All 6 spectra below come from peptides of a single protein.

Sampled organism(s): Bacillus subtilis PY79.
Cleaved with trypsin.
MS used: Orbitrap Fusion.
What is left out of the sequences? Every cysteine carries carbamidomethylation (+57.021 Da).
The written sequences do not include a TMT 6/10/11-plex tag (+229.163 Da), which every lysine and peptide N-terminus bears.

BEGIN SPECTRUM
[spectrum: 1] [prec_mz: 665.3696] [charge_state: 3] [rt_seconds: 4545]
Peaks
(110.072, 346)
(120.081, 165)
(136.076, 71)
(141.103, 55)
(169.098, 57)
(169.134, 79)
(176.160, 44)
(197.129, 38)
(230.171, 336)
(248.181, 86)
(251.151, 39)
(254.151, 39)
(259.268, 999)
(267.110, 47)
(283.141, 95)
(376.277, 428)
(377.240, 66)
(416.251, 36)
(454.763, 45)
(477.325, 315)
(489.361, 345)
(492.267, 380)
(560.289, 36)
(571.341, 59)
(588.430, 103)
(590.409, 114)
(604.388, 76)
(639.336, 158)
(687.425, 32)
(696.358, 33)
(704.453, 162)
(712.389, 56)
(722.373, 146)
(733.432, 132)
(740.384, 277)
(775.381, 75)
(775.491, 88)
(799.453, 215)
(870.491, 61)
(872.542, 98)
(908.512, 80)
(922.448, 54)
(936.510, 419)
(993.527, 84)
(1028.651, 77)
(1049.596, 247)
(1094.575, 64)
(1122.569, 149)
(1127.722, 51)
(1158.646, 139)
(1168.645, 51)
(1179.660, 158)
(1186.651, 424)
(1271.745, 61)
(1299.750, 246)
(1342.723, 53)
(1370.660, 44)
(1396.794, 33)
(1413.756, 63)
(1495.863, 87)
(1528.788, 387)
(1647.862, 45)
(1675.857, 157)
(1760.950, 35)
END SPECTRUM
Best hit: FDFTPVGEPANLTK, near certain
Ion assignments:
ion	m/z
Imm-F	120.081
intact tag	230.171
int PVG	254.151
int PAN	283.141
y1	376.277
b1	377.240
y2	477.325
b2	492.267
y3	590.409
b3	639.336
y4-NH3	687.425
y4	704.453
a4	712.389
b4-H2O	722.373
b4	740.384
y5	775.491
y6	872.542
a6	908.512
b6	936.510
b7	993.527
a8	1094.575
b8	1122.569

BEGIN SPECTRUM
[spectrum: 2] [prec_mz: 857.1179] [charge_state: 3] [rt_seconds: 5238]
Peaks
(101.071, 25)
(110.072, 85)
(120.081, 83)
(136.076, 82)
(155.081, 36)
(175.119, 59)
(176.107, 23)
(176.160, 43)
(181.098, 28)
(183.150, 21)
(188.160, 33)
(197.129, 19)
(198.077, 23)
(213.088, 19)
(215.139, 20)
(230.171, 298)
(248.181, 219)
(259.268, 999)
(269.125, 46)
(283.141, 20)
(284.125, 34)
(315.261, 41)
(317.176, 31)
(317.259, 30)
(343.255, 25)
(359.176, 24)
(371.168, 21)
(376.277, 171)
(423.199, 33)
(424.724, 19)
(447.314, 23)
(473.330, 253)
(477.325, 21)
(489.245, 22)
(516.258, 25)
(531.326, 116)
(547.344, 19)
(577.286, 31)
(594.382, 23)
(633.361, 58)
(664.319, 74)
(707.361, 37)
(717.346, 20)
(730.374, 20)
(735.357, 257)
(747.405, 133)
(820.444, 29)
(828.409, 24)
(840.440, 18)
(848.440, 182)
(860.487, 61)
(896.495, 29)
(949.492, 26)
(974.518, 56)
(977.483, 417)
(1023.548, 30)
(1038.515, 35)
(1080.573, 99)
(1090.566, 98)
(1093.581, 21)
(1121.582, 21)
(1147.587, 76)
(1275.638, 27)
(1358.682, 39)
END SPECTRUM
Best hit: SMESAIEIGQTLGYINCPK, near certain
Ion assignments:
ion	m/z
Imm-Q	101.071
Imm-Y	136.076
int TL-H2O	197.129
int TL	215.139
intact tag	230.171
y1	376.277
y2	473.330
b3	577.286
y3	633.361
b4	664.319
a5	707.361
b5-H2O	717.346
y4-NH3	730.374
b5	735.357
y4	747.405
a6	820.444
b6	848.440
y5	860.487
a7	949.492
b7	977.483
y6	1023.548
y7	1080.573
b8	1090.566
b9	1147.587
b10	1275.638
b11-H2O	1358.682

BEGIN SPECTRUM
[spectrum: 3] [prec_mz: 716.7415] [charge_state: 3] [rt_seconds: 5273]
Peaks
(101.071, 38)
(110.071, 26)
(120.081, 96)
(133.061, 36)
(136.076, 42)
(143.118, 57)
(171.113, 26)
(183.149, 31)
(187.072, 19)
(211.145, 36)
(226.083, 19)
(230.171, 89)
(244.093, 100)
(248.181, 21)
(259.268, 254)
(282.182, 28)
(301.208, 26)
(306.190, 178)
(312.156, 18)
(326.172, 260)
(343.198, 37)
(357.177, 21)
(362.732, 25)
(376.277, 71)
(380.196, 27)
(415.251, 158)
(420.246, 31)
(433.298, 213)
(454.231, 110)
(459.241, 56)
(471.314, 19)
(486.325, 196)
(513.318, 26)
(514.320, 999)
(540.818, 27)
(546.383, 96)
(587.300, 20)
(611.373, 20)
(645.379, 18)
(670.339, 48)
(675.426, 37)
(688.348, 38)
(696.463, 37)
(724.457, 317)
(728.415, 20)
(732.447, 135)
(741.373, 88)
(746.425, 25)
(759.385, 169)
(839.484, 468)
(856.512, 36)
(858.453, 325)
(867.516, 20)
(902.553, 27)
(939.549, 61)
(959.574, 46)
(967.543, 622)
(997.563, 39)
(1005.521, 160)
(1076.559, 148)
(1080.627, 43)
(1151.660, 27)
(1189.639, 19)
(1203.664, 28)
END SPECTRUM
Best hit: NDQTAVFALGGLGEIGK, near certain
Ion assignments:
ion	m/z
Imm-Q	101.071
Imm-F	120.081
intact tag	230.171
int GLGE	357.177
y1	376.277
y2	433.298
b2	459.241
y3	546.383
b3	587.300
b4-H2O	670.339
y4	675.426
b4	688.348
y5	732.447
b5-H2O	741.373
b5	759.385
b6	858.453
y7	902.553
y8	959.574
b7	1005.521
b8	1076.559
b9	1189.639

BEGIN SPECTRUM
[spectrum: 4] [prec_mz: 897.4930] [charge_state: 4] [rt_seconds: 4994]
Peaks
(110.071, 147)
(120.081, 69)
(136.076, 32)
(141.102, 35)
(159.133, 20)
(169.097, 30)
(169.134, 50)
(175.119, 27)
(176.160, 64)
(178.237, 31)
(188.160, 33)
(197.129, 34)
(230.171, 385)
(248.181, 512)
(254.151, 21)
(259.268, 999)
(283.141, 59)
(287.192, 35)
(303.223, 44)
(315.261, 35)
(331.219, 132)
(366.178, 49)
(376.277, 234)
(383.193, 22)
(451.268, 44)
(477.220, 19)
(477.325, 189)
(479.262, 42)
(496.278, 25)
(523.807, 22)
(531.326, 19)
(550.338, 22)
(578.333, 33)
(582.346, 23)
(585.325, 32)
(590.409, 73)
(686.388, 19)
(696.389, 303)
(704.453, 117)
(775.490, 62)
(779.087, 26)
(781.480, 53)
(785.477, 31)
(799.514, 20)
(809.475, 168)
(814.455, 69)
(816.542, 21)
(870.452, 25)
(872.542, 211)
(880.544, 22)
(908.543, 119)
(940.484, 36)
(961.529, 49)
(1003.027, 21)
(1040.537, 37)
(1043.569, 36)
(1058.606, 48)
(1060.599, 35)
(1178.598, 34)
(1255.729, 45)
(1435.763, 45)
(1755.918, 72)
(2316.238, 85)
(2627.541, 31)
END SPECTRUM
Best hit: TPPGNIVHTGDFKFDFTPVGEPANLTK, near certain
Ion assignments:
ion	m/z
Imm-H	110.071
Imm-F	120.081
intact tag	230.171
int PVG	254.151
int PAN	283.141
y3-NH3++	287.192
a1	303.223
b1	331.219
int PPGN	366.178
y1	376.277
int PVGE	383.193
int IVHT	451.268
y2	477.325
int PPGNI	479.262
int PPGNIV	578.333
b4	582.346
y3	590.409
b5	696.389
y4	704.453
y5	775.490
a6	781.480
b6	809.475
y6	872.542
a7	880.544
b7	908.543
y8	1058.606

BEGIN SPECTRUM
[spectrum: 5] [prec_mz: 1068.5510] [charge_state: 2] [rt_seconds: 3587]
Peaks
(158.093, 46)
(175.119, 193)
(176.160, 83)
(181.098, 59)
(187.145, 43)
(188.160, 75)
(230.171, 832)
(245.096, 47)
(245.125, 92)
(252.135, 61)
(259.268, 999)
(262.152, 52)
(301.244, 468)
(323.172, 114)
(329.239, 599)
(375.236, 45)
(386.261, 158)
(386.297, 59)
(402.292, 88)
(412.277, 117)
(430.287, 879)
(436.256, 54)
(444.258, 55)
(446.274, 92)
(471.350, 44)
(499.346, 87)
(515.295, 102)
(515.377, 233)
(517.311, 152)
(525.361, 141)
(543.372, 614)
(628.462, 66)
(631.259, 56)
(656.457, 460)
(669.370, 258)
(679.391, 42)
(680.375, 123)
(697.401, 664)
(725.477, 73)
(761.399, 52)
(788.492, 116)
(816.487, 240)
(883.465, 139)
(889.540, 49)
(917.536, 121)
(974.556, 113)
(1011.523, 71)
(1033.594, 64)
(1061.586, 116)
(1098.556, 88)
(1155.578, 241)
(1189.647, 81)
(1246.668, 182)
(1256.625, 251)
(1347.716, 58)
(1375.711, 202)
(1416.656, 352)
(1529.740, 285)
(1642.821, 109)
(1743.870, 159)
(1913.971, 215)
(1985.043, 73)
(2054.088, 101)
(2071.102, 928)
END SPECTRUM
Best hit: VTILCTGSQGEPM[+15.9949]AALSR, near certain
Ion assignments:
ion	m/z
y1-NH3	158.093
y1	175.119
intact tag	230.171
int PM[+15.9949]	245.096
y2-NH3	245.125
y2	262.152
a1	301.244
b1	329.239
y3	375.236
a2	402.292
b2-H2O	412.277
b2	430.287
y4	446.274
a3	515.377
y5	517.311
b3-H2O	525.361
b3	543.372
a4	628.462
b4	656.457
y7-CH4SO	697.401
y7	761.399
a5	788.492
b5	816.487
y9-CH4SO	883.465
a6	889.540
b6	917.536
b7	974.556
y10-CH4SO	1011.523
a8	1033.594
b8	1061.586
y11-CH4SO	1098.556
y12-CH4SO	1155.578
b9	1189.647
b10	1246.668
y13-CH4SO	1256.625
a11	1347.716
b11	1375.711
y14-CH4SO	1416.656
y15-CH4SO	1529.740
y16-CH4SO	1642.821
b15-H2O	1743.870

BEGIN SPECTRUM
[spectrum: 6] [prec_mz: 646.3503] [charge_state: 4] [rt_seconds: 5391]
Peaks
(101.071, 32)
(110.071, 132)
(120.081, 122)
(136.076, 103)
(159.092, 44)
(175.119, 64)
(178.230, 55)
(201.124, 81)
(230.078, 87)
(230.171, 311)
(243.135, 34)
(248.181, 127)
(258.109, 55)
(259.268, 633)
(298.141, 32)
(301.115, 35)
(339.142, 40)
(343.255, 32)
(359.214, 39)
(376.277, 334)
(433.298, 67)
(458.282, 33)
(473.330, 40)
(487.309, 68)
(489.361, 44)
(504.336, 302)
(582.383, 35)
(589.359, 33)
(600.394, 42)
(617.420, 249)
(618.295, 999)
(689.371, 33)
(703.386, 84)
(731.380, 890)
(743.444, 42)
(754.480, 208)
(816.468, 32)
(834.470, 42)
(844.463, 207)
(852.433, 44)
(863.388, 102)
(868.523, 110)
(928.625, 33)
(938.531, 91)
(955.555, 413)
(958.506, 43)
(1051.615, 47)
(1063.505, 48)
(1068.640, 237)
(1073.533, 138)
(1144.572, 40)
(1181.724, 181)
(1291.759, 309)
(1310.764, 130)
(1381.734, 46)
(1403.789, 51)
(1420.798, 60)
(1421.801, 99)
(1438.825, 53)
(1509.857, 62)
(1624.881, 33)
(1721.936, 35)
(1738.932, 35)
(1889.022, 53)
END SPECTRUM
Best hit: ESGDLINDAQELISNHLQK, near certain
Ion assignments:
ion	m/z
Imm-Q	101.071
Imm-H	110.071
int IS	201.124
int ND	230.078
intact tag	230.171
int EL	243.135
int QE	258.109
int NDA	301.115
int SNH	339.142
b1	359.214
y1	376.277
y2-NH3	487.309
y2	504.336
y3-NH3	600.394
y3	617.420
b4	618.295
a5	703.386
b5	731.380
y4	754.480
a6	816.468
b6	844.463
y5	868.523
y6-NH3	938.531
y6	955.555
b7	958.506
y7-NH3	1051.615
y7	1068.640
b8	1073.533
b9	1144.572
y8	1181.724
y9	1310.764
y10-NH3	1421.801
y10	1438.825
y11	1509.857
y12	1624.881
y13	1738.932

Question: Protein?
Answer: Ribonuclease J1 (rnjA, Q45493).

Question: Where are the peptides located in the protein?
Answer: NDQTAVFALGGLGEIGK (6-22), TPPGNIVHTGDFKFDFTPVGEPANLTK (154-180), FDFTPVGEPANLTK (167-180), SMESAIEIGQTLGYINCPK (258-276), VTILCTGSQGEPMAALSR (293-310), ESGDLINDAQELISNHLQK (496-514).

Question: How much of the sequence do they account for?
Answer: Of 555 residues, they cover 100 (18%).